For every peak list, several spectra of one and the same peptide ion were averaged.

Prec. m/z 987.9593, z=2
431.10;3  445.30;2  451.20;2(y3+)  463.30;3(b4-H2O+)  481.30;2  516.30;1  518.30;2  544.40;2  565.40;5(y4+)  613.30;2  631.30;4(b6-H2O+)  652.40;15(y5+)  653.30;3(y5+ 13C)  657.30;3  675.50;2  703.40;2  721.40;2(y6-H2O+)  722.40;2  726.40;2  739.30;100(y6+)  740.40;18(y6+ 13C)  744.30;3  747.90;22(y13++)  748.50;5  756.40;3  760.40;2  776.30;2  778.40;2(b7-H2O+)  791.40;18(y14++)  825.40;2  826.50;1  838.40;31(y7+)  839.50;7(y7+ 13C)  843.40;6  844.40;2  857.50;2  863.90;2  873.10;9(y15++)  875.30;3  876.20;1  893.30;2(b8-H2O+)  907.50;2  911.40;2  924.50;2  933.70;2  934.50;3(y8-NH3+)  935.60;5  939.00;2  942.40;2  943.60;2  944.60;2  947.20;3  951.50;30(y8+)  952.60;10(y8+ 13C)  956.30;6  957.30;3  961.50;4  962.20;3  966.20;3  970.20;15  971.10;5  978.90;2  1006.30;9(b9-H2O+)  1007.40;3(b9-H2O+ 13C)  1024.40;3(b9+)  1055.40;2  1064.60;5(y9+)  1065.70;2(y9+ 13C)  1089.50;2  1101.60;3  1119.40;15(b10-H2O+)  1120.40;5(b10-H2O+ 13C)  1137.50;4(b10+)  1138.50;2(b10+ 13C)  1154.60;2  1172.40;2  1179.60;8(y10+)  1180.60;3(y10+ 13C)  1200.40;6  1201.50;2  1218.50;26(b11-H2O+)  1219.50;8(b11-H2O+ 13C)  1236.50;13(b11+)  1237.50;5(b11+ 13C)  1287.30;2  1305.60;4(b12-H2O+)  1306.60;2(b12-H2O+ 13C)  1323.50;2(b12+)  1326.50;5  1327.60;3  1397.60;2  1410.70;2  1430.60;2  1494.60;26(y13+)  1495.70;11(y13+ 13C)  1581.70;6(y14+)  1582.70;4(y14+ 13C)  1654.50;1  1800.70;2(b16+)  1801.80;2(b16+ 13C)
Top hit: ETYSPAM[Oxidation]DILVSSNFER 99%
Chemical formula: C85H131N21O31S; Theoretical neutral mass: 1973.9041 Da; Share of listed intensity explained: 75%; Bond coverage: 12 of 16; Source protein: Threonine synthase (thrc, Q42598)

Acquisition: The origin of the sample is Schizosaccharomyces pombe. Fragmentation: CID. MS2 resolution: low (0.5 m/z tolerance).